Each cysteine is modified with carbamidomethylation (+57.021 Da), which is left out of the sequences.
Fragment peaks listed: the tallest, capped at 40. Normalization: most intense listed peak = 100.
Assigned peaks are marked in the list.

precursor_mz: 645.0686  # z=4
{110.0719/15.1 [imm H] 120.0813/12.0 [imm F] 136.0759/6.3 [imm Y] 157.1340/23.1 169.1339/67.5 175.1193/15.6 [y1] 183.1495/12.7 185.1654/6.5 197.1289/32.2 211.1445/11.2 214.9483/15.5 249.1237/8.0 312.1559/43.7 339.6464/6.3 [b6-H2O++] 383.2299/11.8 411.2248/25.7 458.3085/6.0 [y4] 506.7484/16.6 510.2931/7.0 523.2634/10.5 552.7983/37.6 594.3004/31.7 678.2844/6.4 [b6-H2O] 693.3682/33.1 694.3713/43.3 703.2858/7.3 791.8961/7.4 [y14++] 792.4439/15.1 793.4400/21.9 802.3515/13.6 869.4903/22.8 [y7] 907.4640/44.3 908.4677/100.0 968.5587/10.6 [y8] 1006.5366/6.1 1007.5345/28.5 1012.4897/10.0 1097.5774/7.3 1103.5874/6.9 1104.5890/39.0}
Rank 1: EGKEHDLSVSSDSTHVTFYGLLR
Match confidence: 0.60
Alternatives: something unlisted (prob. 0.40)
Neutral mass: 2576.245 Da

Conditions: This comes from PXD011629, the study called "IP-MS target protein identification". Monoclonal antibodies were used to immunoprecipitate their target proteins from cell culture extracts, maize or zebrafish tissue lysates. The specific bands, identified by comparison with a negative antibody control on SDS-PAGE and Western blot, were excised and analysed by LC-MS/MS to identify the antigen. Recorded for this sample: material: SDS-PAGE gel band of immunoprecipitate; treatment: immunoprecipitation with monoclonal antibody; extract: antibody pull-down, in-gel digest. Digestion was done with trypsin. Peptide fragmentation: HCD.